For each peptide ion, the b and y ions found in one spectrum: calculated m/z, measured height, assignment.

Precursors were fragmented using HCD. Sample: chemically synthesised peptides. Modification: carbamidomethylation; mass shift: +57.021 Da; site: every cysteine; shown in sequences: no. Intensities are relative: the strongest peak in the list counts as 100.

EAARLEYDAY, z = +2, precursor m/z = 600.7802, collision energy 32
182.081 75 y1
201.087 2 b2
253.118 16 y2
368.145 1 y3
428.225 5 b4
541.309 3 b5
670.352 19 b6
833.415 9 b7
929.436 2 y7
948.442 100 b8
1000.473 4 y8
1019.479 32 b9

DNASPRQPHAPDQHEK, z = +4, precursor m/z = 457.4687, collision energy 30
147.113 45 y1
230.077 32 b2
271.140 18 y4^2
377.180 53 y6^2
413.214 28 y3
480.576 51 y12^3
509.587 47 y13^3
529.754 29 y9^2
533.266 100 y14^3
541.273 17 y4
656.300 19 y5
753.353 75 y6
824.390 21 y7

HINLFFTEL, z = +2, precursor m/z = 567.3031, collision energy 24
132.102 38 y1
251.150 5 b2
261.145 27 y2
313.176 5 b5^2
362.192 30 y3
365.193 5 b3
386.711 18 b6^2
437.235 20 b7^2
478.277 27 b4
509.261 12 y4
625.346 79 b5
772.414 100 b6
873.462 66 b7
1002.504 85 b8

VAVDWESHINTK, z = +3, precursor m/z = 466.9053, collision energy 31
147.113 64 y1
171.113 100 b2
248.160 17 y2
270.181 5 b3
350.193 18 y6^2
362.203 31 y3
414.714 5 y7^2
475.287 20 y4
507.754 57 y8^2
519.256 18 b9^2
565.267 100 y9^2
571.287 6 b5
612.346 24 y5
614.801 97 y10^2
650.320 62 y11^2
699.378 66 y6
828.421 59 y7
1014.500 22 y8
1129.527 29 y9

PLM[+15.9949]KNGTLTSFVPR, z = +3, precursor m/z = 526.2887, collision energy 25
175.119 5 y1
186.124 1 y3^2
211.144 16 b2
259.658 2 y4^2
272.172 18 y2
300.662 1 b5^2
303.174 7 y5^2
329.173 1 b6^2
353.698 12 y6^2
358.180 8 b3
371.240 26 y3
379.697 6 b7^2
410.240 2 y7^2
436.239 20 b8^2
486.274 4 b4
486.763 19 b9^2
489.274 68 y9^2
518.309 62 y4
530.279 11 b10^2
546.296 1 y10^2
600.317 2 b5
603.813 2 b11^2
605.341 100 y5
610.343 9 y11^2
653.347 2 b12^2
657.339 3 b6
683.861 39 y12^2
706.388 85 y6
740.403 21 y13^2
758.387 8 b7
819.472 14 y7
871.471 9 b8
920.520 2 y8
972.518 2 b9
977.541 2 y9
1091.584 2 y10

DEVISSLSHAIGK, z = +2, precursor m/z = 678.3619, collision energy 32
147.113 3 y1
204.134 16 y2
245.077 100 b2
317.218 7 y3
344.145 53 b3
363.219 1 y7^2
388.255 9 y4
406.735 1 y8^2
450.251 5 y9^2
457.229 6 b4
506.793 8 y10^2
525.314 10 y5
544.261 2 b5
556.327 6 y11^2
612.346 13 y6
620.848 1 y12^2
631.293 1 b6
725.430 7 y7
744.377 1 b7
812.462 13 y8
831.409 1 b8
899.495 51 y9
968.468 2 b9
1012.579 26 y10
1039.505 4 b10
1111.647 4 y11
1152.589 3 b11
1209.611 1 b12

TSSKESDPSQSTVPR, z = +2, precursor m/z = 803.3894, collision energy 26
175.119 1 y1
272.172 18 y2
371.240 3 y3
404.214 5 b4
460.204 1 b9^2
472.288 2 y4
533.257 14 b5
559.320 5 y5
620.289 7 b6
665.833 9 y12^2
687.378 2 y6
709.350 21 y13^2
735.316 67 b7
752.866 5 y14^2
774.410 1 y7
871.463 100 y8
986.490 12 y9
1047.459 2 b10
1073.522 27 y10
1202.565 25 y11
1235.539 2 b12
1330.660 2 y12
1334.607 11 b13
1417.692 1 y13

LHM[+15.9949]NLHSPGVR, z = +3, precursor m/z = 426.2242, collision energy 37
175.119 94 y1
214.634 21 y4^2
251.150 58 b2
258.150 5 y5^2
326.680 7 y6^2
331.209 21 y3
428.262 100 y4
512.229 24 b4
515.294 70 y5
652.353 27 y6
879.480 6 y8

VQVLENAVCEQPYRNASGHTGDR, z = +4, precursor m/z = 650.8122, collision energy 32
175.119 29 y1
228.134 100 b2
293.141 2 y5^2
327.203 23 b3
347.167 6 y3
448.215 6 y4
535.758 4 y10^2
583.257 10 y15^3
616.280 8 y16^3
617.290 8 y11^2
639.959 4 y17^3
642.295 19 y6
665.816 37 y12^2
677.973 5 y18^3
720.987 4 y19^3
729.327 8 y7
729.845 21 y13^2
794.367 19 y14^2
800.365 5 y8
874.382 61 y15^2
923.916 32 y16^2
959.435 16 y17^2
1016.456 20 y18^2
1080.977 18 y19^2

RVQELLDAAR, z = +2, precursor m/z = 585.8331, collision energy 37
175.119 58 y1
246.156 4 y2
256.177 3 b2
313.685 2 b5^2
317.193 100 y3
370.227 2 b6^2
384.235 4 b3
427.740 2 b7^2
432.220 6 y4
458.248 1 y8^2
463.259 1 b8^2
513.278 18 b4
545.304 5 y5
626.362 17 b5
658.388 13 y6
739.446 10 b6
787.431 7 y7
854.473 79 b7
915.489 13 y8
925.510 14 b8
996.547 10 b9
1014.558 15 y9

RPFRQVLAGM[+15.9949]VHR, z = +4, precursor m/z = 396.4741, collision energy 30
156.593 8 y2^2
175.119 49 y1
206.127 5 y3^2
254.161 3 b2
279.169 8 b4^2
279.644 3 y4^2
312.178 58 y2
343.198 13 b5^2
392.732 27 b6^2
401.230 2 b3
411.246 29 y3
449.275 30 b7^2
476.263 6 y12^3
484.793 14 b8^2
513.304 100 b9^2
586.821 9 b10^2
615.303 5 y5
636.356 2 b11^2
686.340 2 y6
799.424 3 y7

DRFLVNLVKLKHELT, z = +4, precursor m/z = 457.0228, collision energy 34
120.066 16 y1
210.106 1 b3^2
233.150 4 y2
266.648 1 b4^2
272.135 17 b2
316.182 1 b5^2
360.897 1 y9^3
362.192 2 y3
373.203 2 b6^2
398.912 1 y10^3
419.204 46 b3
431.934 1 y11^3
434.766 9 y7^2
484.300 14 y8^2
499.251 9 y4
531.647 2 b13^3
532.288 100 b4
540.842 12 y9^2
569.342 3 b14^3
597.864 26 y10^2
627.346 6 y5
631.356 15 b5
647.398 5 y11^2
732.446 1 b12^2
740.430 7 y6
745.399 10 b6
858.483 2 b7
868.525 8 y7
957.552 1 b8
967.594 4 y8

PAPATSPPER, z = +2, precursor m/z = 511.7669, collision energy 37
169.097 69 b2
175.119 21 y1
266.150 4 b3
293.153 1 y5^2
337.187 2 b4
401.214 7 y3
427.722 20 y8^2
438.235 8 b5
498.267 69 y4
525.267 1 b6
585.299 46 y5
686.347 100 y6
757.384 70 y7
854.437 70 y8
925.474 11 y9

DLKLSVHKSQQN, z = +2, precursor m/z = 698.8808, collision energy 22
133.061 2 y1
229.118 2 b2
261.119 17 y2
357.213 10 b3
389.178 4 y3
470.297 31 b4
476.210 10 y4
520.778 4 y9^2
557.329 14 b5
568.825 6 b10^2
584.825 40 y10^2
604.305 22 y5
632.854 100 b11^2
641.367 59 y11^2
656.398 19 b6
741.364 41 y6
793.457 17 b7
840.432 12 y7
921.552 16 b8
927.464 39 y8
1008.584 3 b9
1040.548 26 y9
1136.642 8 b10